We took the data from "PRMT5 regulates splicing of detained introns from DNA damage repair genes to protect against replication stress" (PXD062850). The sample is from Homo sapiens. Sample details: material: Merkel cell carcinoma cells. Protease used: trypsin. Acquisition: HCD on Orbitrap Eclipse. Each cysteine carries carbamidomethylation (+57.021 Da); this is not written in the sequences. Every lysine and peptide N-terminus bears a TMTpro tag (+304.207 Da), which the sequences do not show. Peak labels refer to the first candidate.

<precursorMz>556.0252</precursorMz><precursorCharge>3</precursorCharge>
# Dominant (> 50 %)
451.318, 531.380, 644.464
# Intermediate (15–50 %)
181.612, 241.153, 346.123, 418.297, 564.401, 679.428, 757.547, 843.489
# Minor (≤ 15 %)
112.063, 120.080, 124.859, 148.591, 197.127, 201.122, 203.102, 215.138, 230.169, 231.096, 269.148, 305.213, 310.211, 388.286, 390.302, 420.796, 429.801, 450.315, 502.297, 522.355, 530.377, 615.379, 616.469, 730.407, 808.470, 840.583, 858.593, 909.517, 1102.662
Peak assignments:
int IT-H2O 197.13
int TE-CO 203.10
int IT 215.14
int TE 231.10
intact tag 305.21
int TED 346.12
a1+ 390.30
b1+ 418.30
y1+ 451.32
b2+ 531.38
y2+ 564.40
a3+ 616.47
b3+ 644.46
y3+ 679.43
b4+ 757.55
y4+ 808.47
b5-H2O+ 840.58
b5+ 858.59
y5+ 909.52
b7+ 1102.66
Possible sequences:
- ILLITEDLK (0.99)
Mods: only the fixed ones | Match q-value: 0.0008 | From protein: Peptidyl-prolyl cis-trans isomerase D (PPID, Q08752) | Position in protein: 219-227 | Organism: Homo sapiens | Observed mass: 1665.054 Da | Order not fixed by the main ion series: none